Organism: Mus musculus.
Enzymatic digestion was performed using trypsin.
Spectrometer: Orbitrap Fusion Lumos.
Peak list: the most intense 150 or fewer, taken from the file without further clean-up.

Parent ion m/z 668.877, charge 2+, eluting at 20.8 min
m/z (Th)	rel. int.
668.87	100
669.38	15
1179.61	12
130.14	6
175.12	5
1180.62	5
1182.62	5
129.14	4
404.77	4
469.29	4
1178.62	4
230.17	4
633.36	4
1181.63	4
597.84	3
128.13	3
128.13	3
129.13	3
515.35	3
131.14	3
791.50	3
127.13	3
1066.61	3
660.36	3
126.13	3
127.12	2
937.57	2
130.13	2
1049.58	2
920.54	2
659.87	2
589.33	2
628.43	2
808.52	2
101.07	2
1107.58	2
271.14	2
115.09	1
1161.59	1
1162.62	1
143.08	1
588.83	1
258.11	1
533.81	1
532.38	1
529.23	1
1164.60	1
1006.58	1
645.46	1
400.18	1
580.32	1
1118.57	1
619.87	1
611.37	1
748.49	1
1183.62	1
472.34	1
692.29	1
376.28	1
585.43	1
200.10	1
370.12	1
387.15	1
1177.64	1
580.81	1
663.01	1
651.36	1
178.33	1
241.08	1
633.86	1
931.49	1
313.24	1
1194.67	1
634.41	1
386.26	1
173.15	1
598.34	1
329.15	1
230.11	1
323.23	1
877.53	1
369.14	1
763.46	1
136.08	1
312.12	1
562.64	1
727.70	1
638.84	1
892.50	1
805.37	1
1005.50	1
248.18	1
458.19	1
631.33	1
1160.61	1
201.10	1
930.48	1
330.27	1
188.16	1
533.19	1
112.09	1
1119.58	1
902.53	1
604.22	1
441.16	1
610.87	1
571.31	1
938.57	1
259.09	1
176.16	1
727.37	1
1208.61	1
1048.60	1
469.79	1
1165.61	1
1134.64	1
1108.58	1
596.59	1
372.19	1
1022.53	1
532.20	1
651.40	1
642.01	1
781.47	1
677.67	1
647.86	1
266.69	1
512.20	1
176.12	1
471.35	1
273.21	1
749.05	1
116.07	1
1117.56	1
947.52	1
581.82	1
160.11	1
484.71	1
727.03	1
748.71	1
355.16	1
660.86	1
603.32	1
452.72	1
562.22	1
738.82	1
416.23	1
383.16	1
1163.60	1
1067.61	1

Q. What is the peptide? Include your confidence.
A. AAQEEYIK(+229.16)R - 99%

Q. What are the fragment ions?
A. 668.87: precursor^2 | 669.38: precursor^2 iso1 | 130.14: reporter ion | 175.12: y1 | 129.14: reporter ion | 404.77: y4^2 | 469.29: y5^2 | 230.17: intact tag | 633.36: y8^2 | 597.84: y7^2 | 128.13: reporter ion | 128.13: reporter ion | 129.13: reporter ion | 515.35: y2-NH3 | 131.14: reporter ion | 791.50: y4-NH3 | 127.13: reporter ion | 1066.61: y6 | 660.36: precursor-NH3^2 | 126.13: reporter ion | 127.12: reporter ion | 937.57: y5 | 130.13: reporter ion | 1049.58: y6-NH3 | 920.54: y5-NH3 | 659.87: precursor-H2O^2 | 589.33: y7-NH3^2 | 628.43: y3-NH3 | 808.52: y4 | 101.07: Q immonium | 271.14: b3 | 115.09: a2 | 143.08: b2 | 588.83: y7-H2O^2 | 258.11: internal QE | 533.81: y6^2 | 532.38: y2 | 529.23: b5 | 645.46: y3 | 400.18: b4 | 692.29: b6 | 200.10: internal AQ | 387.15: internal QEE | 1177.64: y7-NH3 | 241.08: internal EE-H2O | 633.86: y8^2 iso1 | 1194.67: y7 | 634.41: internal YIK(+229.16) | 598.34: y7^2 iso1 | 329.15: internal AQE | 230.11: internal QE-CO | 369.14: internal QEE-H2O | 763.46: internal EYIK(+229.16) | 136.08: Y immonium | 805.37: b7 | 458.19: internal AQEE | 112.09: R-NH3 immonium | 938.57: y5 iso1 | 259.09: internal EE | 1048.60: y6-H2O | 469.79: y5^2 iso1 | 372.19: a4 | 512.20: b5-NH3 | 176.12: y1 iso1 | 471.35: internal IK(+229.16) | 660.86: precursor-NH3^2 iso1 | 383.16: b4-NH3 | 1067.61: y6 iso1

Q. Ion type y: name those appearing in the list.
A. y1, y2, y3, y4, y5, y6, y7 and y8.

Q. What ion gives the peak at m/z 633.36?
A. The peak at m/z 633.36 is assigned to y8^2, which represents the last 8 residues (AQEEYIKR), charge 2+.